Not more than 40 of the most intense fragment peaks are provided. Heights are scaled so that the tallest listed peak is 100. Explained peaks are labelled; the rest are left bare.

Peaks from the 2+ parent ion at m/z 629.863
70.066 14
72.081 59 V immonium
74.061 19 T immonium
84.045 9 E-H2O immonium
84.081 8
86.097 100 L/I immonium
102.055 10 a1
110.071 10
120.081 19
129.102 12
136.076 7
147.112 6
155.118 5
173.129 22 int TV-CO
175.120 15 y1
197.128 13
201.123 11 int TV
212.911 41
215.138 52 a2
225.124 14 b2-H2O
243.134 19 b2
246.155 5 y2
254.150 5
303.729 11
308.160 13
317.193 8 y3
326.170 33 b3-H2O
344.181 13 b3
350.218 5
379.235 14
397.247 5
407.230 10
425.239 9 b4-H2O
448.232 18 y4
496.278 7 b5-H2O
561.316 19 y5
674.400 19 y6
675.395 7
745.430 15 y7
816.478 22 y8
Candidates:
1. ELTVAALIMAAR 0.99
Mods: none; Elemental formula: C55H99N15O16S; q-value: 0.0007; Neutral mass: 1257.711 Da; Order not fixed by the main ion series: E1-L2

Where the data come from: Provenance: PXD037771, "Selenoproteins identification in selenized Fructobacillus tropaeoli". The specimen is from Fructobacillus tropaeoli. Recorded for this sample: strain: CRL 2034; material: cell-free extract; medium: MRSf; time: 24 h growth; extract: size-exclusion chromatography selenium peak fraction, trypsin digest. Digestion protease: trypsin. Instrument: Q Exactive HF; fragmentation: HCD.